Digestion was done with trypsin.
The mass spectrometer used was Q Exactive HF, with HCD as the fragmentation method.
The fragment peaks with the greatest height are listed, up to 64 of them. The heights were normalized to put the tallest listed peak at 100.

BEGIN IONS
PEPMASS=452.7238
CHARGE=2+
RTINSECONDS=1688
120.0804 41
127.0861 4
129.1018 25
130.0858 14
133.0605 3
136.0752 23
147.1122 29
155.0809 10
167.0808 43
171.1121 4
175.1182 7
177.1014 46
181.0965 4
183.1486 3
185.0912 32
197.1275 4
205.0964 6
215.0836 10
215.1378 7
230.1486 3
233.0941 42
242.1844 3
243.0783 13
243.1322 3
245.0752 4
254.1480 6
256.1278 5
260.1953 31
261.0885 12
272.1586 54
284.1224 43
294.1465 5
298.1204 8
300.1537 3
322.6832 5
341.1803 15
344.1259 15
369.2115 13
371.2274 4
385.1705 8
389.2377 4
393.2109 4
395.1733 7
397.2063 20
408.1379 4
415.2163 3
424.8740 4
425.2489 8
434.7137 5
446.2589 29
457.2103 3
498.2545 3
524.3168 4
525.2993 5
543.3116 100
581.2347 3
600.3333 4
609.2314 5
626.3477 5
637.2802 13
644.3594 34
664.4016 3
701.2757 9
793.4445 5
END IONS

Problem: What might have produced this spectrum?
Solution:
1) EMTPGEIK: 0.99

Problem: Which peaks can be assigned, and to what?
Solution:
147.1122  y1
260.1953  y2
389.2377  y3
446.2589  y4
543.3116  y5
272.1586  y5++
644.3594  y6
322.6832  y6++
261.0885  b2
129.1018  y1-H2O
130.0858  y1-NH3
242.1844  y2-H2O
371.2274  y3-H2O
525.2993  y5-H2O
626.3477  y6-H2O
243.0783  b2-H2O
344.1259  b3-H2O
233.0941  a2
127.0861  internal PG-CO
155.0809  internal PG
215.1378  internal EI-CO
243.1322  internal EI
256.1278  internal TPG
284.1224  internal PGE
300.1537  internal GEI
385.1705  internal TPGE
397.2063  internal PGEI